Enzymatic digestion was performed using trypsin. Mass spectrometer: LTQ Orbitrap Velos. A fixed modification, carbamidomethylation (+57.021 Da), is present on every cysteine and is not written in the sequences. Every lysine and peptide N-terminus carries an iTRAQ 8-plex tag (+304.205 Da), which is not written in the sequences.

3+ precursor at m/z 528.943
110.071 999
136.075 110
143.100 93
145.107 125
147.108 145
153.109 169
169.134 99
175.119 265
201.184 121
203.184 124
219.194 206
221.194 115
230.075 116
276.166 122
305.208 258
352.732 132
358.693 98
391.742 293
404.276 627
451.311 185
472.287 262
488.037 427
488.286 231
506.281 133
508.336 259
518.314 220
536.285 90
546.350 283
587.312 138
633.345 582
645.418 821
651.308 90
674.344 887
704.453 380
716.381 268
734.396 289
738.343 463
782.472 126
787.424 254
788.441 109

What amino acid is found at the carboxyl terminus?
Arginine, R.

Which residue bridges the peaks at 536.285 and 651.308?
Spacing 115.023 -> aspartate (D), residue mass 115.027.

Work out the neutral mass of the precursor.
1583.807 Da, i.e. (m/z − 1.00728) × 3.

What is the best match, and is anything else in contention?
VNDTISDM[Oxidation]LTR [firm, 99%]

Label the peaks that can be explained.
  175.119 y1
  276.166 y2
  404.276 b1
  472.287 y4-CH4SO
  518.314 b2
  536.285 y4
  587.312 y5-CH4SO
  633.345 b3
  651.308 y5
  674.344 y6-CH4SO
  716.381 b4-H2O
  734.396 b4
  738.343 y6
  787.424 y7-CH4SO

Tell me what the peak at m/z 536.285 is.
The ion y4 gives the peak at m/z 536.285; it corresponds to the last 4 residues (MLTR), charge 1+.